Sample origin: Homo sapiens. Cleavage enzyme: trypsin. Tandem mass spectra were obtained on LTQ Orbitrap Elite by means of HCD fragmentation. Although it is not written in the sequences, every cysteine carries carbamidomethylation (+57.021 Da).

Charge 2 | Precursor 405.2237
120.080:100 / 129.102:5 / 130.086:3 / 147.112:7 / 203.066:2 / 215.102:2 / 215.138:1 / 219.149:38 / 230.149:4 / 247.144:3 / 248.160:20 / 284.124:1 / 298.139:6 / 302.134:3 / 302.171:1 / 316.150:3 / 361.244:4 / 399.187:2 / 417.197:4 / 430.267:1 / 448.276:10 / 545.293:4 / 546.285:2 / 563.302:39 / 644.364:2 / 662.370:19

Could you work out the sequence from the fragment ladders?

The precursor is at m/z 405.2237, its charge is 2+, and its neutral mass is 808.433 Da.

y ladder from the C-terminus, baseline water + proton = 19.018:
y1 147.112: +128.094 = K
y2 248.160: +101.048 = T
y3 361.244: +113.084 = L/I
y4 448.276: +87.032 = S
y5 563.302: +115.026 = D
y6 662.370: +99.068 = V
Last y -> MH+ (whole peptide): 147.07 = F

Result: FVDSLTK, 808.433 Da (calculated). The steps do not tell L from I, so the letters chosen there are not shown by the ladders.

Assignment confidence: almost certain
Peak annotations:
F immonium: 120.08
y1-H2O: 129.10
y1-NH3: 130.09
y1: 147.11
internal DS: 203.07
internal VD: 215.10
internal LT: 215.14
a2: 219.15
y2-H2O: 230.15
b2: 247.14
y2: 248.16
internal VDS-H2O: 284.12
internal DSL-H2O: 298.14
internal VDS: 302.13
internal SLT: 302.17
internal DSL: 316.15
y3: 361.24
internal DSLT: 417.20
y4-H2O: 430.27
y4: 448.28
y5-H2O: 545.29
y5: 563.30
y6-H2O: 644.36
y6: 662.37